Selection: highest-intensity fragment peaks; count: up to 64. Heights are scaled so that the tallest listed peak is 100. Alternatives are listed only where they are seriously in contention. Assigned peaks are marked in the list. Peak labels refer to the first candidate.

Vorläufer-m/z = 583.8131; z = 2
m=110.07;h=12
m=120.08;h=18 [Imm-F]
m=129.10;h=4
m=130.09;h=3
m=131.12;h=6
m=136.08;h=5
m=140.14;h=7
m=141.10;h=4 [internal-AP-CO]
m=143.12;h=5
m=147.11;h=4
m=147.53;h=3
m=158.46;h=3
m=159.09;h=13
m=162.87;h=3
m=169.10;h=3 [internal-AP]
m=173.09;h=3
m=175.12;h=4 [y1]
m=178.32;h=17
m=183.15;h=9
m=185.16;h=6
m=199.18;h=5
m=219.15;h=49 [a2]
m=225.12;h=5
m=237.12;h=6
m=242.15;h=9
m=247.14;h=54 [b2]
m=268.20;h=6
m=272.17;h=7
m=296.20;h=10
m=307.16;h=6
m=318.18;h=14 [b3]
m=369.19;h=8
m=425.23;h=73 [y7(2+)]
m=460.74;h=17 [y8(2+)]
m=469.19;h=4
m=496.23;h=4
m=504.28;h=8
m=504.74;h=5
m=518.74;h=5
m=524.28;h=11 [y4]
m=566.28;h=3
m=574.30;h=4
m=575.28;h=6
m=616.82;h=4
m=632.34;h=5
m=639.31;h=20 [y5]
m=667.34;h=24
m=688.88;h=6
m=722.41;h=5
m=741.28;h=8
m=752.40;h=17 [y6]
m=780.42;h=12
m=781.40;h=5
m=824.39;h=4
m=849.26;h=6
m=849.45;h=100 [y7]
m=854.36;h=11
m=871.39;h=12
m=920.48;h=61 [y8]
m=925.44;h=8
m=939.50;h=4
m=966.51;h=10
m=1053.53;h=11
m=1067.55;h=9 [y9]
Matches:
#1 VFAPLDTFTR (0.99)
Molecular formula: C55H83N13O15 | Calculated monoisotopic mass: 1165.6132 Da | Share of listed intensity explained: 57% | Cleavages seen: 7 of 9 | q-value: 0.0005 | Peptide ends: one end was not made by the enzyme | Order not shown by the fragments: T7-T9

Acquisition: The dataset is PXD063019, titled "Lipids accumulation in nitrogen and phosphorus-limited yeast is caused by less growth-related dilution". Species listed for the study: Yarrowia lipolytica and Rhodotorula toruloides. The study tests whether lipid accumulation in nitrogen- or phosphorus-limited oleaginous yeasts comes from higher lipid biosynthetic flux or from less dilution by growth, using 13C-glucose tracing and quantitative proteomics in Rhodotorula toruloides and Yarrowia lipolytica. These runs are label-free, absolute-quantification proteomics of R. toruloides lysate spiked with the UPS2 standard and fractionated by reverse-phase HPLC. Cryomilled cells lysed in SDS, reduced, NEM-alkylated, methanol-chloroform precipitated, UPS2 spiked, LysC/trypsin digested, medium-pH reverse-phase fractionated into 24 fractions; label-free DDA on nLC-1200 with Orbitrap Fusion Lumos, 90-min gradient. Experimental condition: strain: IFO0880; material: cells; method: label-free data-dependent acquisition, Orbitrap Fusion Lumos. Digestion enzyme: trypsin. Fragmentation: HCD.